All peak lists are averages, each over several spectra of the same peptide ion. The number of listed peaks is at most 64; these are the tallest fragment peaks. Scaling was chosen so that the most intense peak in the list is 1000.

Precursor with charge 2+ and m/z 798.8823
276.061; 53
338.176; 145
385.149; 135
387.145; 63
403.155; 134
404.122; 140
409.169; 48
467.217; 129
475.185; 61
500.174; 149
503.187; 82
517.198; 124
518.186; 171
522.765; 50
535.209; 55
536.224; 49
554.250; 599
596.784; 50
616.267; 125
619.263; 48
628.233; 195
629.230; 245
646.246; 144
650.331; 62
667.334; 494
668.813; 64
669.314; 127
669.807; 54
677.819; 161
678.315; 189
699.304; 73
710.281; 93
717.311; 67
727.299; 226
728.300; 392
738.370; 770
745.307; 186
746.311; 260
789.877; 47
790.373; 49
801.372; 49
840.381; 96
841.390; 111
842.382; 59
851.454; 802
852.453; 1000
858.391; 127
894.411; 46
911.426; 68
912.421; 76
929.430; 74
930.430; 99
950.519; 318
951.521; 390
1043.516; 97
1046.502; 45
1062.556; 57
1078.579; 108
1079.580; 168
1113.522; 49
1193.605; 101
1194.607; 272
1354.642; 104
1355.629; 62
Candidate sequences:
1) ELC[Carbamidomethyl]DQ[Deamidated]VLALSEYR (confidence 99%)
Monoisotopic mass: 1595.7501 Da; Backbone bonds with an ion: 10 of 12; Stretches of unproven order: E1-L2, Y12-R13
Interpreted peaks: 338.176: y2; 467.217: y3; 554.250: y4; 667.334: y5; 738.370: y6; 851.454: y7; 950.519: y8; 1079.580: y9; 1194.607: y10; 1354.642: y11; 677.819: y11^2+; 403.155: b3; 518.186: b4; 746.311: b6; 930.430: b8; 1043.516: b9; 536.224: y4-18; 650.331: y5-17; 1062.556: y9-17; 668.813: y11-18^2+; 669.314: y11-17^2+; 385.149: b3-18; 500.174: b4-18; 629.230: b5-18; 728.300: b6-18; 841.390: b7-18; 842.382: b7-17; 912.421: b8-18; 1113.522: b10-17; 789.877: prec-18^2+; 790.373: prec-17^2+; 276.061: internal C[Carbamidomethyl]D; 669.807: y11-17^2+ isotope; 678.315: y11^2+ isotope; 1355.629: y11 isotope

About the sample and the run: The material is from Zea mays. The method of fragmentation was CID.